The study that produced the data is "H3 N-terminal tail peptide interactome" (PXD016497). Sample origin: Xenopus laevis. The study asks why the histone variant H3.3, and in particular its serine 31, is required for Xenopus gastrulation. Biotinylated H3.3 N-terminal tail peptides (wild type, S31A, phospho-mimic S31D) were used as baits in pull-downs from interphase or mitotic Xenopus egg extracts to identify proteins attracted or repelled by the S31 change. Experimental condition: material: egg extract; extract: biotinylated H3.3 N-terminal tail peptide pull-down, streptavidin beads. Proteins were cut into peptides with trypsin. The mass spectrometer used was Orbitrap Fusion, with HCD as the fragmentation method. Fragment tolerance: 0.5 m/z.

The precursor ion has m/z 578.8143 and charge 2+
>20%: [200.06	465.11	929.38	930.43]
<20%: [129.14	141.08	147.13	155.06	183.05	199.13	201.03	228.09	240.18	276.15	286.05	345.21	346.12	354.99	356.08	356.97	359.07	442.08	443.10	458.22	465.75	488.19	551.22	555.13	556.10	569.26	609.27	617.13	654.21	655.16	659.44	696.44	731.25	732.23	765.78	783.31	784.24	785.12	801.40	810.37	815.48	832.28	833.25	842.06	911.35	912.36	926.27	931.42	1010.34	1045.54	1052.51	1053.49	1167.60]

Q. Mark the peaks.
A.
200.06 → a2
929.38 → y8
930.43 → y8 M+1
465.11 → y8²⁺
129.14 → y1-H2O
228.09 → b2
147.13 → y1
832.28 → y7
731.25 → y6
276.15 → y2
488.19 → y4
912.36 → y8-NH3
911.35 → y8-H2O
815.48 → y7-NH3
732.23 → y6 M+1
1010.34 → b9

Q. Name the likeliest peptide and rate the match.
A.
1. NIPTNELVEK (confident, 99%)

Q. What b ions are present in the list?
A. b2 and b9.